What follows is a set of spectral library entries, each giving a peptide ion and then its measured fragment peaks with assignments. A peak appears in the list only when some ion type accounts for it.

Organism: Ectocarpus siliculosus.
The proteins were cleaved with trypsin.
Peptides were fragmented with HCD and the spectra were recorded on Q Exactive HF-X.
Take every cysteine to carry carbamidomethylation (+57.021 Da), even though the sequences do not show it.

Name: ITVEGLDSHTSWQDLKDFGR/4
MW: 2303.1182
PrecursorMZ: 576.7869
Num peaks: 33
159.093 175 immonium W
173.129 999 int(TV-CO)
175.119 231 y1
183.113 168 int(TV-H2O)
187.144 621 a2
197.129 315 b2-H2O
201.124 815 int(TV)
215.139 432 b2
229.118 315 int(VE)
286.139 201 int(VEG)
296.197 136 b3-H2O
368.211 229 y6^2+
379.208 502 y3
494.235 501 y4
621.299 380 y16^3+
622.333 373 y5
626.305 144 y10^2+
664.313 294 y17^3+
676.832 256 y11^2+
697.338 171 y18^3+
735.418 256 y6
745.361 219 y12^2+
779.879 104 y13-H2O^2+
788.877 281 y13^2+
846.391 325 y14^2+
850.433 249 y7
931.447 540 y16^2+
978.493 204 y8
986.960 304 y17-H2O^2+
995.968 416 y17^2+
1164.579 106 y9
1251.608 166 y10
1352.664 187 y11
Estimated probability: 0.99

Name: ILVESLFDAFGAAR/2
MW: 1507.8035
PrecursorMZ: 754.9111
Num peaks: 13
120.081 999 immonium F
175.119 379 y1
199.180 580 a2
200.104 130 int(GAA)
227.176 680 b2
326.243 98 b3
592.320 286 y6
707.344 251 y7
854.413 484 y8
967.494 175 y9
1054.526 388 y10
1183.573 389 y11
1282.645 349 y12
Estimated probability: 0.99

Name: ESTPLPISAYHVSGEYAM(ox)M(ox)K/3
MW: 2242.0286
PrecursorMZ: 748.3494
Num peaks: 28
189.087 68 a2
199.072 270 b2-H2O
217.081 77 b2
294.146 119 y2
298.176 72 int(PIS)
300.119 229 b3-H2O
397.171 189 b4-H2O
441.182 67 y3
510.256 61 b5-H2O
532.278 103 int(PISAY)
669.336 175 int(PISAYH)
675.282 76 y5
721.324 140 y13-CH4SO^2+
753.323 222 y13^2+
797.348 72 y7-CH4SO
809.864 78 y14^2+
826.393 814 y15-CH4SO^2+
849.393 69 y15-H2O^2+
858.392 999 y15^2+
861.346 97 y7
884.379 242 y8-CH4SO
914.929 84 y16^2+
948.378 304 y8
963.463 190 y17^2+
983.448 111 y9-CH4SO
1047.450 128 y9
1120.507 108 y10-CH4SO
1184.508 113 y10
Estimated probability: 0.99

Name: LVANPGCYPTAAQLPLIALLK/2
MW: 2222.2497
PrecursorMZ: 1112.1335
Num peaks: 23
183.149 242 int(LP-CO)
185.165 192 a2
211.144 221 int(LP)
212.103 129 int(NP)
213.159 237 b2
260.197 103 y2
284.197 126 b3
315.111 185 int(PGC)
324.228 110 int(LPL)
373.281 130 y3
398.240 149 b4
444.317 134 y4
478.175 193 int(PGCY)
712.339 103 b7
767.538 398 y7
858.385 151 b8-NH3
875.405 169 b8
880.619 112 y8
913.518 518 y17^2+
1079.719 176 y10
1150.759 87 y11
1348.858 999 y13
1826.041 164 y17
Estimated probability: 0.99

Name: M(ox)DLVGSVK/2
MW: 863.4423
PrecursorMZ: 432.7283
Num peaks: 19
72.082 376 immonium V
84.081 226 immonium K-NH3
86.097 999 immonium L/I
88.040 49 immonium D
129.103 410 y1-H2O
130.087 158 y1-NH3
147.113 332 y1
187.108 43 y4-NH3^2+
199.071 68 b2-CH4SO
226.120 44 int(VGS-H2O)
244.132 35 int(VGS)
246.181 49 y2
263.070 138 b2
376.153 73 b3
390.235 201 y4
400.730 220 prec-CH4SO^2+
424.217 81 prec-NH3^2+
489.304 217 y5
602.391 71 y6
Estimated probability: 0.99

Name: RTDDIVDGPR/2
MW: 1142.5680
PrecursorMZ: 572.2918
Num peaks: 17
86.097 720 immonium L/I
112.087 88 immonium R-NH3
157.108 121 y1-H2O
158.093 176 y1-NH3
175.119 540 y1
255.145 57 y2-NH3
312.166 79 y3-NH3
329.193 999 y3
373.183 128 b3
426.207 76 y4-H2O
488.210 250 b4
563.289 138 prec-H2O^2+
563.778 266 prec-NH3^2+
601.297 68 b5
656.372 116 y6
700.358 62 b6
815.391 540 b7
Estimated probability: 0.99